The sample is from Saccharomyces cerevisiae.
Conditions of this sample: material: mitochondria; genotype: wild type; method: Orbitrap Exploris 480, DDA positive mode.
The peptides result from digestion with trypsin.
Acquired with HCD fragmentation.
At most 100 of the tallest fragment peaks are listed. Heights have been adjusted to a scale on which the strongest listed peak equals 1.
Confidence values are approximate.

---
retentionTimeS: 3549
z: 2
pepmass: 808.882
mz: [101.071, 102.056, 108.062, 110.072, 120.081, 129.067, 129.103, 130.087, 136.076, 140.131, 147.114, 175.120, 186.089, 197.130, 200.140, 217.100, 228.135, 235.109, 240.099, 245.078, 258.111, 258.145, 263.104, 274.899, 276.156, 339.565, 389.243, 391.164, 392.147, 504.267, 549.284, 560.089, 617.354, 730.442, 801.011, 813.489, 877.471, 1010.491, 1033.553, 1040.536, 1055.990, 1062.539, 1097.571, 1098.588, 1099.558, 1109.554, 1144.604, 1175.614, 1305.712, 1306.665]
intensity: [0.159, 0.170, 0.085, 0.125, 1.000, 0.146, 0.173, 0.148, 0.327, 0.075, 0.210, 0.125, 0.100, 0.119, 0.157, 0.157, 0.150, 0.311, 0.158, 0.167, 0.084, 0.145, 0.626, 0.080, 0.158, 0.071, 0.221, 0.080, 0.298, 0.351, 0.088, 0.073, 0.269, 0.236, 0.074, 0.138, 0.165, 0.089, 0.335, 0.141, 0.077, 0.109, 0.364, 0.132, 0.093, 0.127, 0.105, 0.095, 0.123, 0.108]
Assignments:
147.114	y1+ +K
276.156	y2+ +E
389.243	y3+ +L
504.267	y4+ +D
617.354	y5+ +L
730.442	y6+ +I
877.471	y7+ +M[+15.9949]
1040.536	y8+ +Y
1097.571	y9+ +G
549.284	y9++
263.104	b2+ +FD
392.147	b3+ +E
129.103	y1-H2O+
130.087	y1-NH3+
258.145	y2-H2O+
235.109	a2+
186.089	internal QG
240.099	internal EQ-H2O
245.078	internal DE
258.111	internal EQ
101.071	imm(Q)
102.056	imm(E)
120.081	imm(F)
136.076	imm(Y)
Plausible peptides: {"FDEQGYM[+15.9949]ILDLEK": "99%"}
Modifications: oxidation on M7 | Molecular formula: C72H109N15O25S | Cleavages seen: 11 of 12 | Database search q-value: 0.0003 | Protein: Mitochondrial inner membrane i-AAA protease supercomplex subunit MGR3 (MGR3, Q04472) | Protein's organism: Saccharomyces cerevisiae | Order not shown by the fragments: F1-D2